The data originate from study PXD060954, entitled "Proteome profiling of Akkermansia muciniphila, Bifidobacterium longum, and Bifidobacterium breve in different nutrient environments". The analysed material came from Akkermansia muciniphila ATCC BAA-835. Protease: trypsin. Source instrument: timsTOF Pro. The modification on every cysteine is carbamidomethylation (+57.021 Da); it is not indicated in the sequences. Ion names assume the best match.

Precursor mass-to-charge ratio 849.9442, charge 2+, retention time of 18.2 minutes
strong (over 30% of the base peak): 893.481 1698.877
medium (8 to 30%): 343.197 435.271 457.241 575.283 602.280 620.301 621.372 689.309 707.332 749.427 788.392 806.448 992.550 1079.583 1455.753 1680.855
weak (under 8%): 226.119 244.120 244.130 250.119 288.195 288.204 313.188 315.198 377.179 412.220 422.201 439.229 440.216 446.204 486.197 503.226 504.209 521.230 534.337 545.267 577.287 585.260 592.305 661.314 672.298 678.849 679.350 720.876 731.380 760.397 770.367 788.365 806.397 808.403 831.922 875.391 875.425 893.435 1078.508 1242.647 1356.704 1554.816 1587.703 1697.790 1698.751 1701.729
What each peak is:
b3-H2O	226.12
b3	244.13
y2	288.20
internal VVN	313.19
b4	343.20
internal VNY	377.18
y3	435.27
b5-H2O	439.23
b5-NH3	440.22
b5	457.24
y4	534.34
a6	592.31
b6	620.30
y5	621.37
y12++	678.85
y12++ isotope	679.35
b7	707.33
y6	749.43
b8-H2O	788.39
b8	806.40
y7	806.45
b9-H2O	875.43
b9	893.44
y8	893.48
y9	992.55
b11	1078.51
y10	1079.58
y11	1242.65
y12	1356.70
y13	1455.75
y14	1554.82
p	1698.88
Best hit: GSVVNYSVSGQSVFIR, probability 0.99
Monoisotopic mass: 1697.8737 Da
Precursor mass error: +0.1 ppm
Explained intensity: 74%
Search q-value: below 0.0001
Organism: Akkermansia muciniphila
Observed mass: 1697.874 Da
Stretches of unproven order: G1-S2, I15-R16